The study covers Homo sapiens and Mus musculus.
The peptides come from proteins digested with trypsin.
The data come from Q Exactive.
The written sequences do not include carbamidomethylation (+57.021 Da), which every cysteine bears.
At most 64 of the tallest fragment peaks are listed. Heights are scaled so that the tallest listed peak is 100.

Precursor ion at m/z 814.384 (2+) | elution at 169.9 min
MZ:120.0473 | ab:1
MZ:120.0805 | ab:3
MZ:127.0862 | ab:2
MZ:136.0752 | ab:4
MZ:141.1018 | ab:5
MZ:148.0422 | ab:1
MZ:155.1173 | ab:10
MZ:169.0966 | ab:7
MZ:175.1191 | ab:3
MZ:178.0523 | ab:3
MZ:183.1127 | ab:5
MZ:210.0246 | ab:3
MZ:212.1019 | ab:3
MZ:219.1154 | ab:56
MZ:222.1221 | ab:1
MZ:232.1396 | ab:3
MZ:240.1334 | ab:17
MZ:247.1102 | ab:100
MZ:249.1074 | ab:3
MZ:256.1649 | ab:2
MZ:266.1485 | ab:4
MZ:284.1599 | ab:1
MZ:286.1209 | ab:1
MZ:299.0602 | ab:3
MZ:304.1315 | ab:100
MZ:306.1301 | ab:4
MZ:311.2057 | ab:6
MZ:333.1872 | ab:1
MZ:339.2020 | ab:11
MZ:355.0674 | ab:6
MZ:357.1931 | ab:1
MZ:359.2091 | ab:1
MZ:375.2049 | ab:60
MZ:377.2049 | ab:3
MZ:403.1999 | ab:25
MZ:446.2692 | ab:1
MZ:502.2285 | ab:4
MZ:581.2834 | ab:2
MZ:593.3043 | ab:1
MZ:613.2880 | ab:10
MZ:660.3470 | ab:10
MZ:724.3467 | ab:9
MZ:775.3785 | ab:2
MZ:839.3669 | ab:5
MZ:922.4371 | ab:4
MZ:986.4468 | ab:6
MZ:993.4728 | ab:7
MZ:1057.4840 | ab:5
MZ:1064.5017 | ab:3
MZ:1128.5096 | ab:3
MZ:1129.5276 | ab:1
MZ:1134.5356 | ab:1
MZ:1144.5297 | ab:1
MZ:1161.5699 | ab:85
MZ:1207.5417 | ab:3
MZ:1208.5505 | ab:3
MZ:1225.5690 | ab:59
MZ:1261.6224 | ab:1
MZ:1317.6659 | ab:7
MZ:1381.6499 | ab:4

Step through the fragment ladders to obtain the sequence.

The 2+ precursor ion, m/z 814.384, has neutral mass 1626.753 Da.

Series: y; read from: C-terminus; start: water plus a proton (19.018):
y1 175.1191: +156.1013 = R
y2 232.1396: +57.0205 = G
y3 333.1872: +101.0476 = T
y4 446.2692: +113.0820 = L/I
y5 593.3043: +147.0351 = M(+15.99)
y6 724.3467: +131.0424 = M
y7 839.3669: +115.0202 = D
y8 986.4468: +147.0799 = F
y9 1057.4840: +71.0372 = A
y10 1128.5096: +71.0256 = A
y11 1225.5690: +97.0594 = P
y13 1381.6499: +156.0809 = possibly G + V (order not shown)
From the final y ion to the full peptide (MH+): 246.11 = possibly M(+15.99) + V (order not shown)

The b series is read from the N-terminus and starts from a proton (1.007):
b2 247.1102: +246.1029 = possibly M(+15.99) + V (order not shown)
b3 304.1315: +57.0213 = G
b4 403.1999: +99.0684 = V

Result: {246.1029}GVPAAFDMM[Oxidation]LTGR, incomplete where a mass is shown. L = Leu or Ile.

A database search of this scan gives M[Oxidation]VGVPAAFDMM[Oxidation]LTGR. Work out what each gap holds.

M[Oxidation]V accounts for the 246.1029 gap (calc. 246.104).
Peptide mass: 1626.757 Da (calculated).

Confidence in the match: fairly confident
Could also be: M[Oxidation]VGVPAAFDM[Oxidation]MLTGR (doubtful)
Peaks accounted for (best match):
120.05	a1
120.08	Imm-F
141.10	int. PA-CO
169.10	int. PA
175.12	y1
183.11	b2-CH4SO
219.12	a2
232.14	y2
240.13	b3-CH4SO
247.11	b2
256.16	int. VGV
286.12	b3-H2O
304.13	b3
333.19	y3
339.20	b4-CH4SO
375.20	a4
403.20	b4
446.27	y4
502.23	int. PAAFD
593.30	y5
613.29	y11²⁺
660.35	y6-CH4SO
724.35	y6
775.38	y7-CH4SO
839.37	y7
922.44	y8-CH4SO
986.45	y8
993.47	y9-CH4SO
1057.48	y9
1128.51	y10
1161.57	y11-CH4SO
1207.54	y11-H2O
1208.55	y11-NH3
1225.57	y11
1317.67	y13-CH4SO
1381.65	y13